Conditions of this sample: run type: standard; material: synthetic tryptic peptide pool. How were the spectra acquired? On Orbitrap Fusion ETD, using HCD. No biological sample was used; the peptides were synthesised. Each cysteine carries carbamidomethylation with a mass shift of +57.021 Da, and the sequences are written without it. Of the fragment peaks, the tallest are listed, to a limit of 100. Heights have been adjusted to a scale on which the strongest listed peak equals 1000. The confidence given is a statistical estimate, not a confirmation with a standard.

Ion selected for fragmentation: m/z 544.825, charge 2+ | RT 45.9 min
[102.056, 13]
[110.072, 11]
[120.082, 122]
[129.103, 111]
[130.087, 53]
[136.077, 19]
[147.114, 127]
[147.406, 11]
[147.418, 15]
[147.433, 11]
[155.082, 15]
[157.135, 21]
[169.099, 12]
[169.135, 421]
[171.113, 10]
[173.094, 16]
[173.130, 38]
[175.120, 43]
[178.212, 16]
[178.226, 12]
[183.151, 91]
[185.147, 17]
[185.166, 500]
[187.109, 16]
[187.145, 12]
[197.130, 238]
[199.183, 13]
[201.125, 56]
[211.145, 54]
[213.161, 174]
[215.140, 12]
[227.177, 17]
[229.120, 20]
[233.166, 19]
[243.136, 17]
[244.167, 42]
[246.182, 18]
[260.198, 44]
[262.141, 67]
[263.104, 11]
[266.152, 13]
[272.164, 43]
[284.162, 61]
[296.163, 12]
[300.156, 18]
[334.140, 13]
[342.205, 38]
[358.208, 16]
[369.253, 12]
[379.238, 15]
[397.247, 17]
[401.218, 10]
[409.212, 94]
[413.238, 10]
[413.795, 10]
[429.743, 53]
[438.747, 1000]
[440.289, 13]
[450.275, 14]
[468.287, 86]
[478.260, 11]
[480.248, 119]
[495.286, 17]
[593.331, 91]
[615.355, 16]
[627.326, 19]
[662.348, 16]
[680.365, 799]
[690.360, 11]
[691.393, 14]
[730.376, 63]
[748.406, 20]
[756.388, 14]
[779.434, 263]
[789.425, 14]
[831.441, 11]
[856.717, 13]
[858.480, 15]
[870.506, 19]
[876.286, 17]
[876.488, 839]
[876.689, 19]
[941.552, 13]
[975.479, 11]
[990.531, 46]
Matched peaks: 147.114 = y1 +K; 262.141 = y2 +D; 409.212 = y3 +F; 480.248 = y4 +A; 593.331 = y5 +L; 680.365 = y6 +S; 779.434 = y7 +V; 876.488 = y8 +P; 438.747 = y8^2; 495.286 = y9^2 +L; 213.161 = b2 +VL; 129.103 = y1-H2O; 130.087 = y1-NH3; 662.348 = y6-H2O; 858.480 = y8-H2O; 429.743 = y8-H2O^2; 185.166 = a2; 169.099 = VS-H2O internal; 169.135 = PV-CO internal; 173.130 = SL-CO internal; 183.151 = LP-CO internal; 187.109 = VS internal; 197.130 = PV internal; 201.125 = SL internal; 211.145 = LP internal; 263.104 = FD internal; 266.152 = PVS-H2O internal; 272.164 = SLA internal; 284.162 = PVS internal; 334.140 = AFD internal; 397.247 = LPVS internal; 468.287 = PVSLA internal; 615.355 = PVSLAF internal; 120.082 = immonium F
Peptide call: VLPVSLAFDK
Reliability: 0.99
Modifications: none; Chemical formula: C52H85N11O14; Intensity explained: 86%; Cleavages seen: 9 of 9; Measured neutral mass: 1087.635 Da; Peptide ends: one end was not made by the enzyme; Residues whose order the peaks leave open: none